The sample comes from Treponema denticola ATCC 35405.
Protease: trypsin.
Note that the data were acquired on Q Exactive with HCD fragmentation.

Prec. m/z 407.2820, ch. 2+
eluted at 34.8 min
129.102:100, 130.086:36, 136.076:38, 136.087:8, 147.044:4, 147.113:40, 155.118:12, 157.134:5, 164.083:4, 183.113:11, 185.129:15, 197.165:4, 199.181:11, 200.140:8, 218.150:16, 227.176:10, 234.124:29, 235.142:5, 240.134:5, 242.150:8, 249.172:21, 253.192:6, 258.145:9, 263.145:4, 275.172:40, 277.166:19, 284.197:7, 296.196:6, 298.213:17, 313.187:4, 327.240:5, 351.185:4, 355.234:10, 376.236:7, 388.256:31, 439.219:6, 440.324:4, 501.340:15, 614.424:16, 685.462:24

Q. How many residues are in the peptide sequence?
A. The peptide has 8 residues.

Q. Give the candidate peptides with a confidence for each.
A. KALLLGAK, 99%

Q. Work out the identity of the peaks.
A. 129.102 is y1-H2O | 147.113 is y1 | 275.172 is y3 | 130.086 is y1-NH3 | 388.256 is y4 | 685.462 is y7 | 298.213 is internal ALL | 614.424 is y6 | 218.150 is y2 | 501.340 is y5 | 185.129 is internal AL | 199.181 is internal LL-CO | 183.113 is b2-NH3 | 227.176 is internal LL | 355.234 is internal LLGA | 258.145 is y3-NH3 | 242.150 is internal LGA | 200.140 is b2 | 284.197 is internal LLG | 296.196 is b3-NH3 | 157.134 is internal AL-CO

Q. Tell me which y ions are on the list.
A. y1, y2, y3, y4, y5, y6 and y7.

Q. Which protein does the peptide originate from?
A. Chemotaxis protein CheY (cheY, F7IVK6), residues 116 to 123.

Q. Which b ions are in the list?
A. b2.